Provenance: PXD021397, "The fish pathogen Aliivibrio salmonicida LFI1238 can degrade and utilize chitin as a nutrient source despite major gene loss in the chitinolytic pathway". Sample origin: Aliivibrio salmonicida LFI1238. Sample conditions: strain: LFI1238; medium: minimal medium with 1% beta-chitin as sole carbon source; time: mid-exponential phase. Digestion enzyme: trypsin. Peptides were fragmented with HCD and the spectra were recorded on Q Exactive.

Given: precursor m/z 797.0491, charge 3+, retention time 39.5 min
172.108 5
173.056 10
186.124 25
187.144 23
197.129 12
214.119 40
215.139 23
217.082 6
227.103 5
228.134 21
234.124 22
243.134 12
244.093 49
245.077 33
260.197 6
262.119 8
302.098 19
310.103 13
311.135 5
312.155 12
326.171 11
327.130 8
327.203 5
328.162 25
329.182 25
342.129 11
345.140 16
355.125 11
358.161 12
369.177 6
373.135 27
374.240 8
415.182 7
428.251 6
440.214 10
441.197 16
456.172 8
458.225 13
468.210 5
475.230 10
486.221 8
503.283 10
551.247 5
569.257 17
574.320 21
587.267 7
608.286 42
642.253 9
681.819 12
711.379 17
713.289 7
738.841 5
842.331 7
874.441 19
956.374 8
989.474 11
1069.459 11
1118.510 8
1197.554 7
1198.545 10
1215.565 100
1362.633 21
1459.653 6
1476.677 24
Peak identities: 260.20 -> y2, 374.24 -> y3, 503.28 -> y4, 574.32 -> y5, 711.38 -> y6, 874.44 -> y7, 989.47 -> y8, 1118.51 -> y9, 1215.57 -> y10, 608.29 -> y10 2+, 1362.63 -> y11, 681.82 -> y11 2+, 1476.68 -> y12, 738.84 -> y12 2+, 244.09 -> b3, 373.14 -> b4, 486.22 -> b5, 587.27 -> b6, 551.25 -> y9-NH3 2+, 1197.55 -> y10-H2O, 1198.55 -> y10-NH3, 1459.65 -> y12-NH3, 355.13 -> b4-H2O, 468.21 -> b5-H2O, 569.26 -> b6-H2O, 345.14 -> a4, 458.23 -> a5, 173.06 -> internal GD, 186.12 -> internal NV-CO, 187.14 -> internal LT-CO, 197.13 -> internal LT-H2O, 214.12 -> internal NV, 215.14 -> internal LT, 217.08 -> internal DE-CO, 227.10 -> internal PE, 228.13 -> internal IN, 234.12 -> internal NF-CO, 243.13 -> internal EL, 245.08 -> internal DE, 262.12 -> internal NF, 302.10 -> internal GDE, 327.20 -> internal INV, 328.16 -> internal NVN, 329.18 -> internal TIN, 342.13 -> internal PED, 358.16 -> internal DEL, 415.18 -> internal GDEL, 428.25 -> internal TINV, 475.23 -> internal NVNF, 642.25 -> internal PEDYH, 713.29 -> internal PEDYHA
Proposed sequence: AGDELTINVNFPEDYHAENLK
Chance of being right: 0.99
Modifications: none
Molecular formula: C105H157N27O37
Calculated monoisotopic mass: 2388.1234 Da
Error: +0.9 ppm
Matched intensity: 88%
Bonds covered: 15 of 20
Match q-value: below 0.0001
Protein: Trigger factor (tig, B6EHK2)
Position in protein: 207-227